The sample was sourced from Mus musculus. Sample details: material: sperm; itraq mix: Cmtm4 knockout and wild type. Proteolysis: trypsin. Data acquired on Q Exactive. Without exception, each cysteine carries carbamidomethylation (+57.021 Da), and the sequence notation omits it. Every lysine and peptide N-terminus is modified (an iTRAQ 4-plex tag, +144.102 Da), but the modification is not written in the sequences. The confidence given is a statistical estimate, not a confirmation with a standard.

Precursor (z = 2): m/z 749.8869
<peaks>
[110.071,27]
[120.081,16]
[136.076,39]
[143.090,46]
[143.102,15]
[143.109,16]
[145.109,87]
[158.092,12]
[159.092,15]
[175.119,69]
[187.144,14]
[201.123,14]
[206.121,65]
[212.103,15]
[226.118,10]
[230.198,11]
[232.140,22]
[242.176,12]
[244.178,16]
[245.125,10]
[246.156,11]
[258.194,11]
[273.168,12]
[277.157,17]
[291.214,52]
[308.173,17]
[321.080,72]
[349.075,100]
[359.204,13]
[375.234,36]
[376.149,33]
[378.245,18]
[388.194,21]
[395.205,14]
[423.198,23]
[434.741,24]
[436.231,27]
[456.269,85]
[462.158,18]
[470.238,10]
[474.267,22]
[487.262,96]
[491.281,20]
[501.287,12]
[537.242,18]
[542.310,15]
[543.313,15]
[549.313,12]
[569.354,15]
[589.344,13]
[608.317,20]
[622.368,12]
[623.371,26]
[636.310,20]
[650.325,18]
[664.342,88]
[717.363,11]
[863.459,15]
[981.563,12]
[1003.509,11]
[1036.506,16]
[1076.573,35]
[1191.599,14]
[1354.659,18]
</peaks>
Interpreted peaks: 136.076: immonium Y; 145.109: intact tag; 158.092: y1-17; 175.119: y1; 245.125: y2-17; 308.173: b1; 375.234: y3; 395.205: a2; 423.198: b2; 537.242: b3; 608.317: a4; 636.310: b4; 863.459: y7; 1076.573: y9; 1191.599: y10
Potential peptides:
1) YN(deam)NVLPYDISR, 99%
Modifications: deamidation on N2 | Molecular formula: C65[13C]3H103N16[15N]O21 | Theoretical neutral mass: 1497.7585 Da | Error: +0.5 ppm | Intensity explained: 25% | Protein's organism: Mus musculus | Neutral mass: 1497.759 Da